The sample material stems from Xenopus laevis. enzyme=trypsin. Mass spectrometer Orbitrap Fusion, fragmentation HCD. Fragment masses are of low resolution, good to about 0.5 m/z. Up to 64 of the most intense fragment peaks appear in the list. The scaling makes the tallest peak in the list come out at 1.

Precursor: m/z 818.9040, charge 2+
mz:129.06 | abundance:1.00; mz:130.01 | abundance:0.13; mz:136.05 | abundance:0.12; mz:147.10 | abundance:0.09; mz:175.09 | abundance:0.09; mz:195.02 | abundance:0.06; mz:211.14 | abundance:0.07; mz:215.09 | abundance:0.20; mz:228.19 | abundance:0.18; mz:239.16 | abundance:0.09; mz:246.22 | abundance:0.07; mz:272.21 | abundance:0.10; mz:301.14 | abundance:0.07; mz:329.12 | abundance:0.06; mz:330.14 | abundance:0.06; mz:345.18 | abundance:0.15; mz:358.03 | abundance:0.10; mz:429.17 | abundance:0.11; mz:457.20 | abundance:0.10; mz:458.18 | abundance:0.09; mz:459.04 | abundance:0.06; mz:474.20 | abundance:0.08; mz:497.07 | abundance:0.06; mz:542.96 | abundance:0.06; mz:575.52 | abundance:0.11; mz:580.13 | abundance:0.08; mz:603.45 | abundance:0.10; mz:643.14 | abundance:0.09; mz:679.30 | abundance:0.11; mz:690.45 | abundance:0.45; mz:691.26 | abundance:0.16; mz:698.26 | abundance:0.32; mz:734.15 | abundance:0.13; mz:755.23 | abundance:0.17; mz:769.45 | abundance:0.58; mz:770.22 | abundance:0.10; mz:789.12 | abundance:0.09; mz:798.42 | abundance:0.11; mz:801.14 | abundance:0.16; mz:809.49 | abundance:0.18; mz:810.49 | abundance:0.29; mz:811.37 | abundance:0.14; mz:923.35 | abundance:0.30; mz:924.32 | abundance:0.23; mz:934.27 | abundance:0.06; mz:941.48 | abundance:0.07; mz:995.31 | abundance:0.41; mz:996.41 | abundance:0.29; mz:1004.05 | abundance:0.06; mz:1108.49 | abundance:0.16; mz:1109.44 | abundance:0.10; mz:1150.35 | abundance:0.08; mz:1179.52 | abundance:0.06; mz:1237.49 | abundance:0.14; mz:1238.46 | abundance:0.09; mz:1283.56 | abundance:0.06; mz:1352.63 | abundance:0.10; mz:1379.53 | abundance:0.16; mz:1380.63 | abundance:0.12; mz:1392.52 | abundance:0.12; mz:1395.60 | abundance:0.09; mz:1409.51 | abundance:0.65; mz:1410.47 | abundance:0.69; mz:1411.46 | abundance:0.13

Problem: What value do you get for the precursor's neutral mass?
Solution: M = (m/z − 1.00728) × 2 = 1635.793 Da.

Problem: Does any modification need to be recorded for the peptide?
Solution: Negative.

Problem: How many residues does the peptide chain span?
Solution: The peptide is 14 residues long.

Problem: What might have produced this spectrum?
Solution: VKGDEIFNMEEGIR 99%

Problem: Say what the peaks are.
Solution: 1410.47 = y12 isotope, 1409.51 = y12, 769.45 = y13^2+, 995.31 = y8, 996.41 = y8 isotope, 228.19 = b2, 1108.49 = y9, 345.18 = y3, 1237.49 = y10, 734.15 = y6, 1392.52 = y12-17, 1109.44 = y9 isotope, 457.20 = y4-17, 1352.63 = y11, 1238.46 = y10 isotope, 175.09 = y1, 474.20 = y4, 211.14 = b2-17